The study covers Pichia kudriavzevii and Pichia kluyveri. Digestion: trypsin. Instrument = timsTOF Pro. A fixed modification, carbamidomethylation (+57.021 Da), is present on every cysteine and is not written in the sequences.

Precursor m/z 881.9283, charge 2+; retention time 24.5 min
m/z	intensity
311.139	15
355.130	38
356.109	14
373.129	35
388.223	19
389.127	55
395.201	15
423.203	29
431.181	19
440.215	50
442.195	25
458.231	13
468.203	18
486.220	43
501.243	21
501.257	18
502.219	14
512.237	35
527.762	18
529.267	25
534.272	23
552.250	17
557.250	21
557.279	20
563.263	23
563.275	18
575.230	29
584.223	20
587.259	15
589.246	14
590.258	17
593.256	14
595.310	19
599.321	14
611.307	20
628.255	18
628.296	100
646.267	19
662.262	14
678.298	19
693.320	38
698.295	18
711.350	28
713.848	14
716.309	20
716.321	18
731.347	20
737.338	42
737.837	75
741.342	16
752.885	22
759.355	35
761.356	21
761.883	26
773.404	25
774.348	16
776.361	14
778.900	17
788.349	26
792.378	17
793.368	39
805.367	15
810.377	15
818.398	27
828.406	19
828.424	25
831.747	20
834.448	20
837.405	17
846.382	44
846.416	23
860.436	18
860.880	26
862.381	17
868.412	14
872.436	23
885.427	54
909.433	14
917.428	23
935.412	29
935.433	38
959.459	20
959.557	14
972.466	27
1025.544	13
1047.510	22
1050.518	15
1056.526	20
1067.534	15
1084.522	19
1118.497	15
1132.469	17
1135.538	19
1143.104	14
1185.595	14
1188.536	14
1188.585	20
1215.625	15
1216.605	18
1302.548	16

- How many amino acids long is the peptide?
  Number of residues: 18.

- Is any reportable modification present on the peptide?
  None.

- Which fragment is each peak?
  - y6, 563.263
- y7 +D, 678.298
- y10 +GSL, 935.433
- y12 +SL, 1135.538
- b3 +EEN, 373.129
- b4 +I, 486.220
- b5 +A, 557.250
- b6 +A, 628.296
- b8 +SL, 828.406
- b9 +G, 885.427
- b10 +S, 972.466
- y5-H2O, 458.231
- y10-H2O, 917.428
- y13-H2O, 1188.585
- b3-H2O, 355.130
- b3-NH3, 356.109
- b4-H2O, 468.203
- b7-NH3, 698.295
- b9-NH3, 868.412
- b11-H2O, 1067.534
- internal DSDA, 389.127

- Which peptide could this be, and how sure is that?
  EENIAASLGSLDSDAISA, near certain, 99%